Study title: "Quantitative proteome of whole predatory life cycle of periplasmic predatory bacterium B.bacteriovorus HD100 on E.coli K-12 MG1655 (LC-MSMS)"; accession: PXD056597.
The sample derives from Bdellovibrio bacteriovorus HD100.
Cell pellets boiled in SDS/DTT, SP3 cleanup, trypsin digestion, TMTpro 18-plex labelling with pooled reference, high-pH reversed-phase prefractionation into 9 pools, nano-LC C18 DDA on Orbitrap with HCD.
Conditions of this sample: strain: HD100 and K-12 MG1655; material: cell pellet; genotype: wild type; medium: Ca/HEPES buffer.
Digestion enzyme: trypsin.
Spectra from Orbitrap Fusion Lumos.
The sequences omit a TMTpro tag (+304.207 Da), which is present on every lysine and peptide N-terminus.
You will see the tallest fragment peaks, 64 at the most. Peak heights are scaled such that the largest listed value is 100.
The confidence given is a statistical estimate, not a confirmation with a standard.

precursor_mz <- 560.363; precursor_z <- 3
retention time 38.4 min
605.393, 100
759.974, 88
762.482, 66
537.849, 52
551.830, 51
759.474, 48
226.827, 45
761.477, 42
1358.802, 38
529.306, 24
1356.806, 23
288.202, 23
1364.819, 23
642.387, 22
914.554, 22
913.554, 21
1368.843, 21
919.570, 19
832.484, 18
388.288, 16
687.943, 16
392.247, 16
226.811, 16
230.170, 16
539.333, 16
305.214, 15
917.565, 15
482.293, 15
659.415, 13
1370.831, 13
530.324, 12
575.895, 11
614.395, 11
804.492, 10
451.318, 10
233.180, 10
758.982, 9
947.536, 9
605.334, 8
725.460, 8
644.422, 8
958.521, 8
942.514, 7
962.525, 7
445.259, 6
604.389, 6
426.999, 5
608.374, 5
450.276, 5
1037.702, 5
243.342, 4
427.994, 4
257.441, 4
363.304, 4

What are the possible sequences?
SHLKPGK
Est. probability: 0.99
Competing matches: none

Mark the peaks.
451.32 [y1], 605.39 [y3], 1037.70 [y4], 575.90 [y5²⁺], 644.42 [y6²⁺], 392.25 [b1], 529.31 [b2], 642.39 [b3], 537.85 [b4²⁺], 614.40 [a3], 305.21 [cleaved tag]

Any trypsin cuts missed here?
No missed cleavages.

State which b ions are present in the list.
b1, b2, b3 and b4.

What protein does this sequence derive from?
Hypothetical abductin-like protein (Bd0834, Q6MPL5), residues 205 to 211.